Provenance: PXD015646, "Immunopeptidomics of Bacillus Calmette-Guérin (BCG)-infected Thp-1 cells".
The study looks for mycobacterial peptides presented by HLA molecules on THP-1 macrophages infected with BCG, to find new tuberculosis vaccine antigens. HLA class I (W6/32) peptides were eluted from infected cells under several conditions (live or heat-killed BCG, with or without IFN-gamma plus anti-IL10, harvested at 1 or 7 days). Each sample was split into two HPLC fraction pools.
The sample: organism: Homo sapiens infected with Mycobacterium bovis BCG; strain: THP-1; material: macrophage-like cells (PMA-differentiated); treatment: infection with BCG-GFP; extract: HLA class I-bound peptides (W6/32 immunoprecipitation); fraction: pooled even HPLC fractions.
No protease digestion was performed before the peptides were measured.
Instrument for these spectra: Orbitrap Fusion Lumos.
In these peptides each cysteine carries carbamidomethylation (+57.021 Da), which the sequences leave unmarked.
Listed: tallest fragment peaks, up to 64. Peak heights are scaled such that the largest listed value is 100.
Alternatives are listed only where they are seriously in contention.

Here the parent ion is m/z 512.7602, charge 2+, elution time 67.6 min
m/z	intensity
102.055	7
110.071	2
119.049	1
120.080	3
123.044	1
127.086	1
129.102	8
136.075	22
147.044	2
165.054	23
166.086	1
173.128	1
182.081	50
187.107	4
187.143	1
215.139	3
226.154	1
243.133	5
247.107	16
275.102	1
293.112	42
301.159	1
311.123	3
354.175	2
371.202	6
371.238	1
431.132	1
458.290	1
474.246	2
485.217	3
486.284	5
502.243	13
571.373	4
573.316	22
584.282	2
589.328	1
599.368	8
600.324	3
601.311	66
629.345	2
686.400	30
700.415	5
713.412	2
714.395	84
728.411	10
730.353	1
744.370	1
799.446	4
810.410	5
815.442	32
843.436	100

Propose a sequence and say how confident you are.
1. DVRMVIEY	near certain, 99%

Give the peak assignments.
b7 at 843.44, b6 at 714.40, b5 at 601.31, y1 at 182.08, y2-H2O at 293.11, a7 at 815.44, a6 at 686.40, immonium Y at 136.08, a5 at 573.32, b4 at 502.24, immonium E at 102.06, b3 at 371.20, int(IE) at 243.13, y6 at 810.41, int(VRMV) at 486.28, a2 at 187.11, int(IE-CO) at 215.14, b4-NH3 at 485.22, y2 at 311.12, b3-NH3 at 354.18, b5-NH3 at 584.28, a4 at 474.25, b5²⁺ at 301.16

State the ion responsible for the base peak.
The peak at m/z 843.436 is b7: the first 7 residues (DVRMVIE), charge 1+.

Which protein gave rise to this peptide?
Beta-hexosaminidase subunit beta (HEXB, P07686, Homo sapiens), residues 270 to 277.

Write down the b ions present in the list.
b3, b4, b5, b6 and b7.